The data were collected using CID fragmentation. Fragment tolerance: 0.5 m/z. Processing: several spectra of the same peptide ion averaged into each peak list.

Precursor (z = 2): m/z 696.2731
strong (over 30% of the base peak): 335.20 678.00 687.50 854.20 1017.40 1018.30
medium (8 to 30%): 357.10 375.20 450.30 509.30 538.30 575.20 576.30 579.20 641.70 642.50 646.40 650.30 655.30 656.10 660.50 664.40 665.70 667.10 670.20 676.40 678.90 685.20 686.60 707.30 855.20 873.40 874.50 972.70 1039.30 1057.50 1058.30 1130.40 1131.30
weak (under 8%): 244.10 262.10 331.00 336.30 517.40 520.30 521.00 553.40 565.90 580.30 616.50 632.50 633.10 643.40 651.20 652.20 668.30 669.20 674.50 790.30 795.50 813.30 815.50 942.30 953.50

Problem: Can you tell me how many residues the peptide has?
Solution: It contains 11 residues.

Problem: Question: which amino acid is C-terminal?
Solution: R, that is, arginine.

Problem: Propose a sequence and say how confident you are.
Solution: C[+57.0215]TIYM[+15.9949]GAEDC[+57.0215]R
Estimated confidence: very strong, 99%

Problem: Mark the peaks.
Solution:
ion	m/z
y(2)	335.20
y(3)	450.30
y(4)	579.20
y(5)	650.30
y(6)	707.30
y(7)	854.20
y(8)	1017.40
y(8) 2+	509.30
y(9)	1130.40
y(9) 2+	565.90
y(10) 2+	616.50
b(2)	262.10
b(3)	375.20
b(4)	538.30
b(5)	685.20
b(7)	813.30
b(8)	942.30
b(9)	1057.50
b(2)-H2O	244.10
b(3)-H2O	357.10
b(4)-H2O	520.30
b(7)-H2O	795.50
b(9)-H2O	1039.30
prec-H2O 2+	687.50
y(4) isotope	580.30
y(5) isotope	651.20
y(7) isotope	855.20
y(8) isotope	1018.30
b(9) isotope	1058.30
y(9) isotope	1131.30

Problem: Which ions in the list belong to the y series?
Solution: y2, y3, y4, y5, y6, y7, y8, y9 and y10.

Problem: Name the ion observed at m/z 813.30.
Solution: m/z 813.30: b(7), the first 7 residues (CTIYMGA), charge 1+.

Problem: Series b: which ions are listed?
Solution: b2, b3, b4, b5, b7, b8 and b9.

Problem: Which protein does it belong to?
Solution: Tryptophan synthase (trp2, O13831), residues 424 to 434.